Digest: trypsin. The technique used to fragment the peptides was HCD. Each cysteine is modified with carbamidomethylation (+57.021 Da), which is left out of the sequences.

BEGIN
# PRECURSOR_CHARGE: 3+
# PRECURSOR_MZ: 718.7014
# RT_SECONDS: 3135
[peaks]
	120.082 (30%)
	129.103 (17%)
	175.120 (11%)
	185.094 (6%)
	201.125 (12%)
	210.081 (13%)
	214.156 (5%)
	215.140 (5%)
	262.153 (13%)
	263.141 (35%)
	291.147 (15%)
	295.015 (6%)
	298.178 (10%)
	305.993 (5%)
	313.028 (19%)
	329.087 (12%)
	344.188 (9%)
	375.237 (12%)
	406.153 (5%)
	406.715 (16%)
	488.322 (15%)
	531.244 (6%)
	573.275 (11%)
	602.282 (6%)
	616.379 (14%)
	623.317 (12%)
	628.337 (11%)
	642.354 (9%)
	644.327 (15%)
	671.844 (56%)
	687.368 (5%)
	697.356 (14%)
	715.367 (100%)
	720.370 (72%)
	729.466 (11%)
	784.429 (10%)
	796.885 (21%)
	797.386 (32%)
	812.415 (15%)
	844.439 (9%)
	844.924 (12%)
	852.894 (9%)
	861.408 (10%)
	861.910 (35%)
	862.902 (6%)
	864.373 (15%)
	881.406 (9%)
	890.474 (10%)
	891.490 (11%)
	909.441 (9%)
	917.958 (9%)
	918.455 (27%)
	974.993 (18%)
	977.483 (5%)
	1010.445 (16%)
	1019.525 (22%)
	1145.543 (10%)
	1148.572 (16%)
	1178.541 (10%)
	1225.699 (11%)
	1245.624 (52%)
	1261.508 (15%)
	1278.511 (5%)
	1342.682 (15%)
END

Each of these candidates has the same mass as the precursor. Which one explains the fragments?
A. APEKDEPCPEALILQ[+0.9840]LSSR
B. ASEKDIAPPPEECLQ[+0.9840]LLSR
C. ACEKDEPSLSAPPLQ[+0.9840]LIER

Final answer: B, ASEKDIAPPPEECLQ[+0.9840]LLSR. Matched b and y ions: 2 for A, 16 for B and 1 for C.

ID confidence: almost certain
Explained peaks: y1 (175.120) | LS internal (201.125) | y2 (262.153) | y3 (375.237) | b8++ (406.715) | y4 (488.322) | b5 (531.244) | y10++ (623.317) | b6 (644.327) | y11++ (671.844) | a7 (687.368) | b7-H2O (697.356) | b7 (715.367) | y12++ (720.370) | a8 (784.429) | b8 (812.415) | y8 (1019.525) | y9 (1148.572) | y10 (1245.624) | y11 (1342.682)